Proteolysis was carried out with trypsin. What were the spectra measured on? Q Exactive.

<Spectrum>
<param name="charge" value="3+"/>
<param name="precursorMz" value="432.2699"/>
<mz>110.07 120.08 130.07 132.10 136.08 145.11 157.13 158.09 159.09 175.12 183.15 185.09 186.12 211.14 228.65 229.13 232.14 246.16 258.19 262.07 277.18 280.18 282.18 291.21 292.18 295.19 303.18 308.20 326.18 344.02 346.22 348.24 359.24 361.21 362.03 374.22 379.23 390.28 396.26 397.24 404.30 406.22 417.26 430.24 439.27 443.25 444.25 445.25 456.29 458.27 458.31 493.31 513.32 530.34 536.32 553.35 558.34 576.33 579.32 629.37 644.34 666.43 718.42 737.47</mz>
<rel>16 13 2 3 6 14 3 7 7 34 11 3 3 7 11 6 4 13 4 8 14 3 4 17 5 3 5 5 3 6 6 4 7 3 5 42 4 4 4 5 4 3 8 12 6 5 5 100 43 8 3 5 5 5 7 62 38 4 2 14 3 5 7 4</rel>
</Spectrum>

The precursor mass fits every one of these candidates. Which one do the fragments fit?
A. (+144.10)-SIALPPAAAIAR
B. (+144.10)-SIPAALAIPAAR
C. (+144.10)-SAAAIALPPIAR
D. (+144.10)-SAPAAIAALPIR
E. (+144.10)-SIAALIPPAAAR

(+144.10)-SAAAIALPPIAR, listed as C.

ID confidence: near certain, 99%
Peak identities: 445.25 (b4), 553.35 (y5), 456.29 (y4), 374.22 (b3), 558.34 (b5), 175.12 (y1), 629.37 (b6), 277.18 (y5++), 145.11 (cleaved tag), 246.16 (y2), 183.15 (internal LP-CO), 228.65 (y4++), 417.26 (a4), 359.24 (y3), 536.32 (y5-NH3), 158.09 (y1-NH3), 211.14 (internal LP), 439.27 (y4-NH3), 346.22 (a3), 229.13 (y2-NH3), 530.34 (a5), 303.18 (b2), 308.20 (internal LPP), 666.43 (y6), 737.47 (y7), 379.23 (internal ALPP), 282.18 (internal ALP), 232.14 (b1)